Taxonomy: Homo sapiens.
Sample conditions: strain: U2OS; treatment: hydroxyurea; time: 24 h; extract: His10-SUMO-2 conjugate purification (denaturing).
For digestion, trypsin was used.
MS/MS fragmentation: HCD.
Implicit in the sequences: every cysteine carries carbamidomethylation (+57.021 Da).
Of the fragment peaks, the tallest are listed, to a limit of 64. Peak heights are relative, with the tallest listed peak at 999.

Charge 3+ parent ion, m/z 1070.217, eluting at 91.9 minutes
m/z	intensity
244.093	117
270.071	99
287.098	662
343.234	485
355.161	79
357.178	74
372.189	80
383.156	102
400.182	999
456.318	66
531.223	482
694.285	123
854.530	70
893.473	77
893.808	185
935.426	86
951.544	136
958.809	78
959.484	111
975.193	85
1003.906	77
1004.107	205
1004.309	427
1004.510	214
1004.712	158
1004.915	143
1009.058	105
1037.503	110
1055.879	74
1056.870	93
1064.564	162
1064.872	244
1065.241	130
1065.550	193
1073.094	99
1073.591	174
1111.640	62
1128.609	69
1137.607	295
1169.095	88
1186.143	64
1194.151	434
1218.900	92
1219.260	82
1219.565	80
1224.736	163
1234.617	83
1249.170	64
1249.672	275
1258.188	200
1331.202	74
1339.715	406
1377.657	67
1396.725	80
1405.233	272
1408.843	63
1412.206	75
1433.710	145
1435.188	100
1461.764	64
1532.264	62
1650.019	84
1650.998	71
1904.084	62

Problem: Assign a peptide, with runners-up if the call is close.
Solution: (carb)-NELMYQLEQDHDLQAILQERELLPVK
Estimated probability: 0.99
Not ruled out: none in contention

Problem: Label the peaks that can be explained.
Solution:
int QD	244.09
b2-NH3	270.07
b2	287.10
y3	343.23
int DLQ	357.18
a3	372.19
b3-NH3	383.16
b3	400.18
y4	456.32
b4	531.22
b5	694.29
b7	935.43
y16++	951.54
y17++	1009.06
y18-NH3++	1064.56
y18++	1073.09
y18++ isotope	1073.59
y9	1111.64
y19-H2O++	1128.61
y19++	1137.61
y20++	1194.15
y10	1224.74
y21-H2O++	1249.17
y21-NH3++	1249.67
y21++	1258.19
y22-NH3++	1331.20
y22++	1339.72
y23-NH3++	1396.73
y23++	1405.23
y12	1408.84
b23++	1433.71
y24++	1461.76
y14	1650.02

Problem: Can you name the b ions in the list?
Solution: b2, b3, b4, b5, b7 and b23.

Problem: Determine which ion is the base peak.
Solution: What appears at m/z 400.182 is b3, namely the first 3 residues (NEL), charge 1+.